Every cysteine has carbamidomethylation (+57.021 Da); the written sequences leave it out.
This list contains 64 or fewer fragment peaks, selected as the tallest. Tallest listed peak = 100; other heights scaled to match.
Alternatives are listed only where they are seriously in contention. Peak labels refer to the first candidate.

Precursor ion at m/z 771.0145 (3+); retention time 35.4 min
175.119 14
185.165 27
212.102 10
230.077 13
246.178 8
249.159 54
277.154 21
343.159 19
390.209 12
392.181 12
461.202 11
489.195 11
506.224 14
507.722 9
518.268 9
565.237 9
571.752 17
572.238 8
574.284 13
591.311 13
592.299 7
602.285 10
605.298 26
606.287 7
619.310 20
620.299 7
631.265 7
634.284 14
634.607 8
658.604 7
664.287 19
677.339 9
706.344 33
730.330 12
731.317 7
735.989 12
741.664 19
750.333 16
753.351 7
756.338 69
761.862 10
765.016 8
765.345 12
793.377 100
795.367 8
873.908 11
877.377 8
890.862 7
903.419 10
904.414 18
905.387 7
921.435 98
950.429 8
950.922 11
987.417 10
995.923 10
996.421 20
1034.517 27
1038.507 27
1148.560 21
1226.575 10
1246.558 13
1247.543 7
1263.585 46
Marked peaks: y1 +R 175.119, y9 1038.507, y11 +GM 1226.575, y16++ 873.908, b6 565.237, b9 +PSQ 877.377, b10++ +H 507.722, b12++ +AG 571.752, b8-H2O 731.317, b10-H2O 996.421, precursor-H2O+++ 765.016, precursor-NH3+++ 765.345
Plausible peptides:
#1 AGPSHDPSQHAGMPSWHIAGDR (prob. 90%)
Modifications: none
Chemical formula: C98H143N33O31S
Theoretical neutral mass: 2310.0348 Da
Share of listed intensity explained: 13%
Bonds covered: 7 of 21
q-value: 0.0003
Residues whose order the peaks leave open: A1-D6, P7-Q9, P14-D21

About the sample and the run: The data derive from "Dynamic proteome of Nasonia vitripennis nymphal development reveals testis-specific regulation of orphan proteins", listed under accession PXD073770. This one is from Nasonia vitripennis. Enzyme: trypsin. The peptides were measured on Q Exactive HF.